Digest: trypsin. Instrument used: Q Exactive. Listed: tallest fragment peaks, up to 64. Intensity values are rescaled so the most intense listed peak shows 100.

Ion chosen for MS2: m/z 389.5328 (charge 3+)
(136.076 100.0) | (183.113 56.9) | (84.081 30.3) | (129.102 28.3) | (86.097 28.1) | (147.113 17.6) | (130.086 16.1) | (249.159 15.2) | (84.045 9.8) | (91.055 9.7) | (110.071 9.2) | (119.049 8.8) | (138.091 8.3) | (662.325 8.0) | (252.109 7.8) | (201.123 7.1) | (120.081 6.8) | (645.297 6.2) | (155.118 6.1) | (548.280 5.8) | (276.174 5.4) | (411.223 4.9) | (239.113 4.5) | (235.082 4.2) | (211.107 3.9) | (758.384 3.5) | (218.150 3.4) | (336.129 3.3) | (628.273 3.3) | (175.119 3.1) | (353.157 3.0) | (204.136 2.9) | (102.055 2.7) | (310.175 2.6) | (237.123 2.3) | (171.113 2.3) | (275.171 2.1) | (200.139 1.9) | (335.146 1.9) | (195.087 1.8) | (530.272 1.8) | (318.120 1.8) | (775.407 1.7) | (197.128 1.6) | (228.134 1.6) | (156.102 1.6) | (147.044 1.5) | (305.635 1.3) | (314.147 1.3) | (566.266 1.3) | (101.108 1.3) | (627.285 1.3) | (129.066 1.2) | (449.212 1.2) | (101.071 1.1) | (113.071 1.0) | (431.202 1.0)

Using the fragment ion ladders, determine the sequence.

Neutral mass 1165.577 Da (precursor m/z 389.5328, 3+).

The y ions, taken from the C-terminus, build up from water plus a proton (19.018):
y1 147.113: +128.095 = K
y2 310.175: +163.062 = Y
y3 411.223: +101.048 = T
y4 548.280: +137.057 = H
y5 662.325: +114.045 = N
y6 775.407: +113.082 = L/I
Last y -> MH+ (whole peptide): 391.18 = a gap (residues unknown)

So far the sequence reads (391.18 Da)LNHTYK, with masses in place of the unread parts. Mass does not tell L from I, so L stands for either.

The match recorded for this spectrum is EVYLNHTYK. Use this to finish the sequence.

EVY weighs 391.174, for the gap of 391.18.
Its calculated mass is 1165.577 Da, and the precursor gives 1165.577.

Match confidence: high
Peaks accounted for: 84.045 imm E-H2O; 84.081 imm K-NH3; 86.097 imm L/I; 101.108 imm K; 102.055 a1; 110.071 imm H; 129.102 y1-H2O; 130.086 y1-NH3; 136.076 imm Y; 147.113 y1; 200.139 LN-CO internal; 201.123 a2; 211.107 b2-H2O; 228.134 LN internal; 239.113 HT internal; 252.109 NH internal; 310.175 y2; 335.146 NHT-H2O internal; 353.157 NHT internal; 411.223 y3; 530.272 y4-H2O; 548.280 y4; 645.297 y5-NH3; 662.325 y5; 758.384 y6-NH3; 775.407 y6